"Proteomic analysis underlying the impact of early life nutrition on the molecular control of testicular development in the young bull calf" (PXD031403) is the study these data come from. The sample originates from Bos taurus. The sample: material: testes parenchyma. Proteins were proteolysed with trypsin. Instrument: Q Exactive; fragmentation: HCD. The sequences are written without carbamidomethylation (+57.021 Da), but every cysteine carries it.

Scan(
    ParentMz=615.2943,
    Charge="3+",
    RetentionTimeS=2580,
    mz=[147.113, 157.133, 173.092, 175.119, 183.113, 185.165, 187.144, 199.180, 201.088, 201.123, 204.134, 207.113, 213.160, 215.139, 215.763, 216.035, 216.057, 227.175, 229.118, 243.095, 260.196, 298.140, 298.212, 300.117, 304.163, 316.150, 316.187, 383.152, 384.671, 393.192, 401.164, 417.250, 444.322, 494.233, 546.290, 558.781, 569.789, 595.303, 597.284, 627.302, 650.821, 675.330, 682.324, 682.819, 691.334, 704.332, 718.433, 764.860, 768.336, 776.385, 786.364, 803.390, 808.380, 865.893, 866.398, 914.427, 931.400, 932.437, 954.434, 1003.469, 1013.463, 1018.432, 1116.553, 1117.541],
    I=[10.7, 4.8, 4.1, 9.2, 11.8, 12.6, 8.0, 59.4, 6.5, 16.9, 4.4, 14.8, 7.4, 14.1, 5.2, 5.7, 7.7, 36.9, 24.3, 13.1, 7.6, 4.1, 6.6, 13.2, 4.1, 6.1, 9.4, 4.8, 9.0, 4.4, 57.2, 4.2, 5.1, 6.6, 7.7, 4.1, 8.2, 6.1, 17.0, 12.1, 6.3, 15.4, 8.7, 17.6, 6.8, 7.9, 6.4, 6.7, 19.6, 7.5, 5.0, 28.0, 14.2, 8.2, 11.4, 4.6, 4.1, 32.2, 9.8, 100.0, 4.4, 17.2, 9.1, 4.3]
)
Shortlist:
  LDSFQDTGM(+15.99)DHHALLK (confidence 0.99)
Modifications: oxidation on M9 | Calculated monoisotopic mass: 1842.8570 Da | Error: +2.2 ppm | Explained intensity: 24% | Bonds covered: 11 of 15 | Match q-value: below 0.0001 | Order not shown by the fragments: T7-D10
Annotated peaks: y1 147.113, y2 260.196, y3++ 187.144, y4 444.322, y6 718.433, y10++ 569.789, y11++ 627.302, y12++ 691.334, y13++ 764.860, y14++ 808.380, y15++ 865.893, b2 229.118, b3 316.150, y11-CH4SO++ 595.303, y12-H2O++ 682.324, y12-NH3++ 682.819, y14-CH4SO++ 776.385, b3-H2O 298.140, a2 201.123, internal ALL 298.212, y15++ 13C 866.398